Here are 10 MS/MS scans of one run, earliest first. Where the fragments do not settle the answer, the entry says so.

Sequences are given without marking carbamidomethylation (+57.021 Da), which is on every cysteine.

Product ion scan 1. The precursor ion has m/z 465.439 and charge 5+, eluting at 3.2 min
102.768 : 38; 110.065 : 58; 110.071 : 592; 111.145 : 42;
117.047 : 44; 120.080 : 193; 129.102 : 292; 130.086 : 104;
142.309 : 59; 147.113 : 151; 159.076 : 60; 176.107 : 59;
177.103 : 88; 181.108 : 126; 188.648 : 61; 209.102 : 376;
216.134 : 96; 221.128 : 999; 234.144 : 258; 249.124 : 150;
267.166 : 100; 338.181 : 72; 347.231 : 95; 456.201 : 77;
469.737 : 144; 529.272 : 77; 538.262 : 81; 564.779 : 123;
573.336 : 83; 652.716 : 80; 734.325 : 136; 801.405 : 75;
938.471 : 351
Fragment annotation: -
Interpretation: no peptide assigned

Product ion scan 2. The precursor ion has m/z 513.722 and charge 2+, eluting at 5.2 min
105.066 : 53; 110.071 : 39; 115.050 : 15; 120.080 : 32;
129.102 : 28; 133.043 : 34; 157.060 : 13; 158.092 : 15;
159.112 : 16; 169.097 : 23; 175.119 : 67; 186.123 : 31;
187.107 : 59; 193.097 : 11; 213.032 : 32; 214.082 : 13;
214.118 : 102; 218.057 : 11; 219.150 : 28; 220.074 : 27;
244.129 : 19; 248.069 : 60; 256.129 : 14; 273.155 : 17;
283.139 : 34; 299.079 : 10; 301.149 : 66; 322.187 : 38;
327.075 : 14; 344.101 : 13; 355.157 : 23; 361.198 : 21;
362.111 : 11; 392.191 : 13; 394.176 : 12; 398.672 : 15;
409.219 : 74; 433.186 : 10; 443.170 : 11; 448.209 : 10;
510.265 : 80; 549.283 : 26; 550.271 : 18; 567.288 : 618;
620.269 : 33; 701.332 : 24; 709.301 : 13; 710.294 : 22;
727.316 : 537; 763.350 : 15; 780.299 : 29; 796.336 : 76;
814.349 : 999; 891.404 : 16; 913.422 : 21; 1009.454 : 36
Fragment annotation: -
Interpretation: unassigned

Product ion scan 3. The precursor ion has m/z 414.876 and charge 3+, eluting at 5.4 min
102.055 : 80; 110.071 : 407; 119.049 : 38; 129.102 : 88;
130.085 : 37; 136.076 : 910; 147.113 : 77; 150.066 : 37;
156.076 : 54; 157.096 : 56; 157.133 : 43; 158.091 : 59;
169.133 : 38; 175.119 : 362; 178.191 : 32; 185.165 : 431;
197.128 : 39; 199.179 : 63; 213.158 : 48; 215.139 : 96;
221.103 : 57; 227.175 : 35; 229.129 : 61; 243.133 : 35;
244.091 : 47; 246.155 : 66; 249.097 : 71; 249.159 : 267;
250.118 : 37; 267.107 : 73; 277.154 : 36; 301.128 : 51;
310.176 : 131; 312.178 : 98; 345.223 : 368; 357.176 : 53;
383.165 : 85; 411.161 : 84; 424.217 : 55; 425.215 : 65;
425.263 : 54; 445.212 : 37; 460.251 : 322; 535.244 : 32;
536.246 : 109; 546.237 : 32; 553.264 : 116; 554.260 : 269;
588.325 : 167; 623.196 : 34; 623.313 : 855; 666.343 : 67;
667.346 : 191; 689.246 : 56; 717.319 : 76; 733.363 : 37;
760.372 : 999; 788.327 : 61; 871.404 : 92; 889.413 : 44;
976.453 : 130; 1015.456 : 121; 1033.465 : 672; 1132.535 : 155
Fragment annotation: -
Interpretation: no confident match

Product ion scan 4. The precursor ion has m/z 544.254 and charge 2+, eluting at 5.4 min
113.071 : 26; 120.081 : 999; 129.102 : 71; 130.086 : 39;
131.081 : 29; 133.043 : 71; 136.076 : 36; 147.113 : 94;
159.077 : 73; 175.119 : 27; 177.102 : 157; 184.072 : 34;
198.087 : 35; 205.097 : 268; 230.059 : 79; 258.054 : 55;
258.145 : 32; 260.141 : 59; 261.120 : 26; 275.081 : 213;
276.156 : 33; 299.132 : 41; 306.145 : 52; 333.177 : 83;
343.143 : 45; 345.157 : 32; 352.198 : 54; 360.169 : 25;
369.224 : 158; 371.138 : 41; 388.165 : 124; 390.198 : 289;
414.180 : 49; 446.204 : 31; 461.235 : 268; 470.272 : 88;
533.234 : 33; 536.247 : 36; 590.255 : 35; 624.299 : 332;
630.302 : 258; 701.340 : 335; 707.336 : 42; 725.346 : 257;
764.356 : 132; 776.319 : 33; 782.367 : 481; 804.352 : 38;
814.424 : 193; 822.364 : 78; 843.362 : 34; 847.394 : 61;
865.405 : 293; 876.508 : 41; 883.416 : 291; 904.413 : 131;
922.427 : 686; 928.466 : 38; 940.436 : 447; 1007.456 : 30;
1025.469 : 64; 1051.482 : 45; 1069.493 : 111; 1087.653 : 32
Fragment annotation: -
Interpretation: no reliable match

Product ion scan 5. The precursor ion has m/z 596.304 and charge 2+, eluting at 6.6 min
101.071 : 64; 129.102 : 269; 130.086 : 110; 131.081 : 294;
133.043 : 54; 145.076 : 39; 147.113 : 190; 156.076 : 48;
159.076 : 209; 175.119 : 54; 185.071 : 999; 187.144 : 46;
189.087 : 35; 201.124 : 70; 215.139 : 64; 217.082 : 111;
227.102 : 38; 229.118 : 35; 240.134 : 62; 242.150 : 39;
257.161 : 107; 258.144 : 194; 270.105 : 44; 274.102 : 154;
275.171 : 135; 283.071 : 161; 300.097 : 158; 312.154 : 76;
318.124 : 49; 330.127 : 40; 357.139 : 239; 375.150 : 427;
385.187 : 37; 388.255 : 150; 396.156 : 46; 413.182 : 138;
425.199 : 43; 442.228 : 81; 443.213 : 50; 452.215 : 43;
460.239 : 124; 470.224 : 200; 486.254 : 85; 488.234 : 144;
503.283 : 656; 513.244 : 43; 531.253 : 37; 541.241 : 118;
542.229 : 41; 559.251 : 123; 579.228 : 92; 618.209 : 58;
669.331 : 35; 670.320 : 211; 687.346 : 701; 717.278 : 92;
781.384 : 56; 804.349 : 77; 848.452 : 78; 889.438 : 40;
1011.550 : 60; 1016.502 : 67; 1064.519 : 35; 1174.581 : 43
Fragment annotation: -
Interpretation: unidentified

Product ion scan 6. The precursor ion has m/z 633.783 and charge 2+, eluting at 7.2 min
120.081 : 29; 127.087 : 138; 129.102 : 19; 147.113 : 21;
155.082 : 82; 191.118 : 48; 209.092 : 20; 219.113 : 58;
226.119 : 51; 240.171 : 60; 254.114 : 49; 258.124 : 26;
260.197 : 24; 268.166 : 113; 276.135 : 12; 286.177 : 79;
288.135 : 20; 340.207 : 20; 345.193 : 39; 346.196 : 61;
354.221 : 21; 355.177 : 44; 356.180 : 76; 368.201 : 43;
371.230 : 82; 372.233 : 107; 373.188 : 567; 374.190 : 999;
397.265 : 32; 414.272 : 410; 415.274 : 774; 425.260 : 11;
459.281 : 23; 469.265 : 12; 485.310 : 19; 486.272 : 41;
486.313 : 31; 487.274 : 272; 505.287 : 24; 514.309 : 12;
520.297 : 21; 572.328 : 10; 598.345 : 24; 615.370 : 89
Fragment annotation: -
Interpretation: no peptide assigned

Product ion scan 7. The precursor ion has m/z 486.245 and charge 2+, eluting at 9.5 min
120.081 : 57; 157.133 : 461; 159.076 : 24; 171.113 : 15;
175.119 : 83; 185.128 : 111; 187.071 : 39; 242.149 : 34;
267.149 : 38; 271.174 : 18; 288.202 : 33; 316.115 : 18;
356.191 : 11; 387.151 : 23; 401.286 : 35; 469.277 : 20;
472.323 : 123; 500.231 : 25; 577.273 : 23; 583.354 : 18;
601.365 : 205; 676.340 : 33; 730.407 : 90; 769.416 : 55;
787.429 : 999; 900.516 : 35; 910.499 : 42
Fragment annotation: -
Interpretation: no peptide assigned

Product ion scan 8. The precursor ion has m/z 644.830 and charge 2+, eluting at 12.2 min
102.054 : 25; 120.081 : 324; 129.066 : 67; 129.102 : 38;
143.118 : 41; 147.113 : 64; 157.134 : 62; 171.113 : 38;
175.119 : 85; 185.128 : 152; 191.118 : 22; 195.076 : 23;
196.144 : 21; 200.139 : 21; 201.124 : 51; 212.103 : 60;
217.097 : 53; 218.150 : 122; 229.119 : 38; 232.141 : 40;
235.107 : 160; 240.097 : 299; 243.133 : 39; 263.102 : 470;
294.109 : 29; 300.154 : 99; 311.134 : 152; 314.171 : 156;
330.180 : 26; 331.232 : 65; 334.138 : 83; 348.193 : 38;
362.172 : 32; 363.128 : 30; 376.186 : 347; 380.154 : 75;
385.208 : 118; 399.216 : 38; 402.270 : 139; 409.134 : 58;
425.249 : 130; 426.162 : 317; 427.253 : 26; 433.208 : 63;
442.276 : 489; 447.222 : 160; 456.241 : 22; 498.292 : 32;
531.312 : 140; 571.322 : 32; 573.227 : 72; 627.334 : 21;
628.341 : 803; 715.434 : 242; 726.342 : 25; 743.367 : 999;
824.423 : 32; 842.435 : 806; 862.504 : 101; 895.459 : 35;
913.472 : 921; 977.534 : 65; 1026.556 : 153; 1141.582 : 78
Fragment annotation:
102.054 → a1
120.081 → immonium F
175.119 → y1
232.141 → y2
348.193 → a3
376.186 → b3
425.249 → y4-NH3
442.276 → y4
571.322 → y5
895.459 → y8-H2O
913.472 → y8
Interpretation: EFVLNDELPGR (doubtful)

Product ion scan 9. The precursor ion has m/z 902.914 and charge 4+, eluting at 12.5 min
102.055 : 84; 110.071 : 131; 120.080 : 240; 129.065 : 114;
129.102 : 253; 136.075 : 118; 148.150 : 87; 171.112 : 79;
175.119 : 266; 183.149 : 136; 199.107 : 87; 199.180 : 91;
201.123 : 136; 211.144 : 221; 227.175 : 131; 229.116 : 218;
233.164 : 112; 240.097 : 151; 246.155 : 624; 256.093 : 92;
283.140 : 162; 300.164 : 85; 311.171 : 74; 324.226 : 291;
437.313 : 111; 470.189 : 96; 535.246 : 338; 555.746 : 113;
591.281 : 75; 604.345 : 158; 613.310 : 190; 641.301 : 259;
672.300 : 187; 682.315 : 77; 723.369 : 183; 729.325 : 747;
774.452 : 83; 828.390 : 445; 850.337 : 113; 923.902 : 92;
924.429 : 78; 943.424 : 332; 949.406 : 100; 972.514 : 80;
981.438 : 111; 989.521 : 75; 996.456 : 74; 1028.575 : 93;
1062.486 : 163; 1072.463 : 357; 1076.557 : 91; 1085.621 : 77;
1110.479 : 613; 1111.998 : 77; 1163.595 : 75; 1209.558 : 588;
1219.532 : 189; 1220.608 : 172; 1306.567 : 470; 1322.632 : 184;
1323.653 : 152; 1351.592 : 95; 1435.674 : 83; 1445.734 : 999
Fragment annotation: -
Interpretation: no confident match

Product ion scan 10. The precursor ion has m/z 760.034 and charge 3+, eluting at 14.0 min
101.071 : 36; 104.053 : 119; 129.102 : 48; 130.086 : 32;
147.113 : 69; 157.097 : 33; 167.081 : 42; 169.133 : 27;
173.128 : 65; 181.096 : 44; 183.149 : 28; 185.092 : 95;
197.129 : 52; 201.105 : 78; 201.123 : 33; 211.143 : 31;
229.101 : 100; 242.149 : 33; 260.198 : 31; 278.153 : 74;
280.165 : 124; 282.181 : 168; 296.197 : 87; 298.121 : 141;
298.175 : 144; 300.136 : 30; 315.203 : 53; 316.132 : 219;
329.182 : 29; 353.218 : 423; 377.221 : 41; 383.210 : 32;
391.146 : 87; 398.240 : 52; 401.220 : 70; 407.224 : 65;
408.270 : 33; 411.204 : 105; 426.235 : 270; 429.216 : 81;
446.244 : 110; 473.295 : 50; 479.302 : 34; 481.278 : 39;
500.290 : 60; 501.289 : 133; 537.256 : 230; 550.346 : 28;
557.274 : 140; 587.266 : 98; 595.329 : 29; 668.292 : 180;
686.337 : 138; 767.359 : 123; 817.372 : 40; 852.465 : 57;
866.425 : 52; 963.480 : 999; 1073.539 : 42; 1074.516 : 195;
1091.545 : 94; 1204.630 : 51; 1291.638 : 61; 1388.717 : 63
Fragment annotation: -
Interpretation: unidentified

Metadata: Enzyme: trypsin. Run on Orbitrap Fusion Lumos.